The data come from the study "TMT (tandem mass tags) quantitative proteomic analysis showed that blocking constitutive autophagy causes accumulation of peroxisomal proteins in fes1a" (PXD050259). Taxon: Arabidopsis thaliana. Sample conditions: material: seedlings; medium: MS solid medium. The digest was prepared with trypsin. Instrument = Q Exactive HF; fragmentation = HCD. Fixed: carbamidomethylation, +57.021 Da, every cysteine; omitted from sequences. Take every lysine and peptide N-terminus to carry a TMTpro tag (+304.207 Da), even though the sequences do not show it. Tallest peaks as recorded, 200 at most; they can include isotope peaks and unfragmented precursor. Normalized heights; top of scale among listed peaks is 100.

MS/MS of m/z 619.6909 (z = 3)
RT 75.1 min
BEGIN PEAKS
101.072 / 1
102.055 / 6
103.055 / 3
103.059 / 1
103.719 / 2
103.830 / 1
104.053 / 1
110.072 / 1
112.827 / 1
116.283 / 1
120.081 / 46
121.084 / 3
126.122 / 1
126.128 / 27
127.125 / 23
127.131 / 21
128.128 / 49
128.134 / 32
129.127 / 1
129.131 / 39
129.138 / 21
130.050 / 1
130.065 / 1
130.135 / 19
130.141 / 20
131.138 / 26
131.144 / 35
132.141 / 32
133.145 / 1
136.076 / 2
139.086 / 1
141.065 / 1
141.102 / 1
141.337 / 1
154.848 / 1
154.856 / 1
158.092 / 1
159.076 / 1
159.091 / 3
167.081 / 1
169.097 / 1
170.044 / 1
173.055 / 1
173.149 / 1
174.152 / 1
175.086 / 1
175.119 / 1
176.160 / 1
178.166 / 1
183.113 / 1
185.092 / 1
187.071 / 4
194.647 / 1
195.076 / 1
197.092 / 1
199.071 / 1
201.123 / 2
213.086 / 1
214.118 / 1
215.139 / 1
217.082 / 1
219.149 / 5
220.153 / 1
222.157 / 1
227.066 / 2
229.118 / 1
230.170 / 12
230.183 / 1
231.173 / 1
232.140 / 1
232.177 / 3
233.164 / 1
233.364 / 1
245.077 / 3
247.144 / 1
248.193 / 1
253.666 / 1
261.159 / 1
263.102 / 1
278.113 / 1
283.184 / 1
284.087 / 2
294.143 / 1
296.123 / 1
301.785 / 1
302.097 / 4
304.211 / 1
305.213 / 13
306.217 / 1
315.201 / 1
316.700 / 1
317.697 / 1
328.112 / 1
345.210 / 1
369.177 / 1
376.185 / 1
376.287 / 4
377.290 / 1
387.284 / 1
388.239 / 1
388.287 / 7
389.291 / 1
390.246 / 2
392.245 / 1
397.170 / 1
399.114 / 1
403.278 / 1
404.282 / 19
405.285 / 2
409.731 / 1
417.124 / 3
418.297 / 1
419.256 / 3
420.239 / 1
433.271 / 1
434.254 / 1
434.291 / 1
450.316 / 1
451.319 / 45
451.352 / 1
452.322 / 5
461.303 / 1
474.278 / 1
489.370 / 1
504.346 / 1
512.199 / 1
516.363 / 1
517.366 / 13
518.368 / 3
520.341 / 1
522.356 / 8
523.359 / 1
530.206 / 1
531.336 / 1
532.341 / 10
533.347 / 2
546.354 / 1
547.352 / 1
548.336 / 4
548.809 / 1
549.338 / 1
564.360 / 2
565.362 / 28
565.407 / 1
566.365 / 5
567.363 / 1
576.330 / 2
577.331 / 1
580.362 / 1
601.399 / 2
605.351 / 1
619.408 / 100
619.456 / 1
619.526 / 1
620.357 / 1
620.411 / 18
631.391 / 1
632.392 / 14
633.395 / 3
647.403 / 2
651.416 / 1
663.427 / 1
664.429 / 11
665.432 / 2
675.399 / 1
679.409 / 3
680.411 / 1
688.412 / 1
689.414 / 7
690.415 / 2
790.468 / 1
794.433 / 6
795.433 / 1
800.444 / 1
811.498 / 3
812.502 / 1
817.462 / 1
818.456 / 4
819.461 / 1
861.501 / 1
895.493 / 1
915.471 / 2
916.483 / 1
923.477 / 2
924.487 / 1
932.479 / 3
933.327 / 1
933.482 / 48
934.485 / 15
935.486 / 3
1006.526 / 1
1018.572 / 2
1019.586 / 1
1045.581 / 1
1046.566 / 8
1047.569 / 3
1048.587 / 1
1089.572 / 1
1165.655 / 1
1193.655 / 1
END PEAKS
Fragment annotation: 451.319 (y(1)) | 565.362 (y(2)) | 283.184 (y(2)²⁺) | 664.429 (y(3)) | 811.498 (y(4)) | 404.282 (b(1)) | 517.366 (b(2)) | 632.392 (b(3)) | 689.414 (b(4)) | 818.456 (b(5)) | 933.482 (b(6)) | 1046.566 (b(7)) | 434.291 (y(1)-NH3) | 547.352 (y(2)-H2O) | 548.336 (y(2)-NH3) | 647.403 (y(3)-NH3) | 800.444 (b(5)-H2O) | 915.471 (b(6)-H2O) | 376.287 (a(1)) | 489.370 (a(2)) | 1018.572 (a(7)) | 159.076 (GE-CO internal) | 173.055 (DG internal) | 187.071 (GE internal) | 201.123 (ID-CO internal) | 214.118 (VN internal) | 217.082 (ED-CO internal) | 219.149 (FV-CO internal) | 227.066 (ED-H2O internal) | 229.118 (ID internal) | 233.164 (LF-CO internal) | 245.077 (ED internal) | 247.144 (FV internal) | 261.159 (LF internal) | 284.087 (DGE-H2O internal) | 302.097 (DGE internal) | 376.185 (DLF internal) | 417.124 (DGED internal) | 102.055 (imm. E) | 120.081 (imm. F) | 305.213 (whole tag) | 126.122 (reporter ion) | 126.128 (reporter ion) | 127.125 (reporter ion) | 127.131 (reporter ion) | 128.128 (reporter ion) | 128.134 (reporter ion) | 129.127 (reporter ion) | 129.131 (reporter ion) | 129.138 (reporter ion) | 130.135 (reporter ion) | 130.141 (reporter ion) | 131.138 (reporter ion) | 131.144 (reporter ion) | 132.141 (reporter ion) | 133.145 (reporter ion) | 103.059 (imm. E 13C) | 121.084 (imm. F 13C) | 220.153 (FV-CO internal 13C) | 306.217 (whole tag 13C) | 377.290 (a(1) 13C) | 405.285 (b(1) 13C) | 452.322 (y(1) 13C) | 518.368 (b(2) 13C) | 549.338 (y(2)-NH3 13C) | 566.365 (y(2) 13C) | 567.363 (y(2) 13C2) | 633.395 (b(3) 13C) | 665.432 (y(3) 13C) | 690.415 (b(4) 13C) | 812.502 (y(4) 13C) | 819.461 (b(5) 13C) | 934.485 (b(6) 13C) | 935.486 (b(6) 13C2) | 1047.569 (b(7) 13C)
Proposed sequence: VIDGEDLFVNK
Estimated confidence: 99%
Molecular formula: C72[13C]14H139N15[15N]4O25
Calculated monoisotopic mass: 1856.0541 Da
Precursor error: -1.7 ppm
Explained intensity: 73%
Order taken from the database: none